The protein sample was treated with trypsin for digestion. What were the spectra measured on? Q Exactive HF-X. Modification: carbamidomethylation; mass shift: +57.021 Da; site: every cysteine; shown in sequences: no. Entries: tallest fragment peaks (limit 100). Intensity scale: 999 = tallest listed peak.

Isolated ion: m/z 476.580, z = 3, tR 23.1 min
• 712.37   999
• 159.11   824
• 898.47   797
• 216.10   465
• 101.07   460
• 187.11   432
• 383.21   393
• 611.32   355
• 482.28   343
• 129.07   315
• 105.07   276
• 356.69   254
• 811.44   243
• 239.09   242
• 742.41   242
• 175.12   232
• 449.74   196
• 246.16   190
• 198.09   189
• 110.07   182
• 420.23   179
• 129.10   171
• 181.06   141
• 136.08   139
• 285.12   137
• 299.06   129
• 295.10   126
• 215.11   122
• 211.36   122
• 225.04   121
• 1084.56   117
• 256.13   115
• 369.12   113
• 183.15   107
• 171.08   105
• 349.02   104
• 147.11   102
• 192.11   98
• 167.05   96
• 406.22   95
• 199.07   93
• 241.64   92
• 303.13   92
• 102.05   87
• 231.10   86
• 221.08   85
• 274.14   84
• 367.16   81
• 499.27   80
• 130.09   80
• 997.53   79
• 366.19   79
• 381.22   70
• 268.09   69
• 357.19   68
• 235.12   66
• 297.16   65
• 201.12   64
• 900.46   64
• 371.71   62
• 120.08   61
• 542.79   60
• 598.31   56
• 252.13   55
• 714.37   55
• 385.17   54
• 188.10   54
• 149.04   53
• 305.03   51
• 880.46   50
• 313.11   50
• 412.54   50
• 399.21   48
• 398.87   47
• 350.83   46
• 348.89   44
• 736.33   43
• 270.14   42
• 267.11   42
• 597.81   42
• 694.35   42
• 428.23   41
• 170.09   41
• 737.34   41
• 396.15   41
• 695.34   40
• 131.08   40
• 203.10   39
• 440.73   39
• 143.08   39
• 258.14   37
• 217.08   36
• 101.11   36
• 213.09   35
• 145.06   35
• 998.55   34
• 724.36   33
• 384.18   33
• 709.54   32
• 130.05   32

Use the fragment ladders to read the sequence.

The precursor sits at m/z 476.580 with charge 3+, so the neutral mass is 1426.718 Da.

Reading from the C-terminal end, the y series starts at water plus a proton (19.018):
y1 175.12: +156.10 = R
y2 246.16: +71.04 = A
y3 383.21: +137.05 = H
y4 482.28: +99.07 = V
y5 611.32: +129.04 = E
y6 712.37: +101.05 = T
y7 811.44: +99.07 = V
y8 898.47: +87.03 = S
y9 997.53: +99.06 = V
y10 1084.56: +87.03 = S
Taking the last y ion from MH+ leaves 343.17 = a gap (residues unknown)

We read the b series from the N-terminus, starting from a proton (1.007):
b(n) 129.07: +128.06 = possibly Q, or A + G (order not shown)
b(n) 216.10: +87.03 = S

Between the cleavages of b 216.10 and y 1084.56, by the precursor mass: 128.07 = Q

The steps fix [128.06]SQSVSVTEVHAR, where a mass stands for residues that they leave open.

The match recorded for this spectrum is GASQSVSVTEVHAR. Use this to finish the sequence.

- GA: calculated 128.059, observed 128.06
Total: 1426.716 Da calculated, 1426.718 Da from the precursor.

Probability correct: 99%
Fragment annotation:
- a2+, 101.07
- E immonium, 102.05
- H immonium, 110.07
- b2+, 129.07
- internal SV-CO, 159.11
- y1+, 175.12
- internal SV, 187.11
- a3+, 188.10
- y3++, 192.11
- b3-H2O+, 198.09
- internal VT, 201.12
- internal TE-CO, 203.10
- internal TE-H2O, 213.09
- b3+, 216.10
- internal TE, 231.10
- y4++, 241.64
- y2+, 246.16
- internal SVS-H2O, 256.13
- internal SVS, 274.14
- internal SQS-H2O, 285.12
- y5-H2O++, 297.16
- internal SQS, 303.13
- y6++, 356.69
- y3-NH3+, 366.19
- y3+, 383.21
- y7++, 406.22
- y8-H2O++, 440.73
- y8++, 449.74
- y4+, 482.28
- y9++, 499.27
- y10++, 542.79
- y11-H2O++, 597.81
- y11-NH3++, 598.31
- y5+, 611.32
- y6-H2O+, 694.35
- y6-NH3+, 695.34
- y6+, 712.37
- y7+, 811.44
- y8-H2O+, 880.46
- y8+, 898.47
- y9+, 997.53
- y10+, 1084.56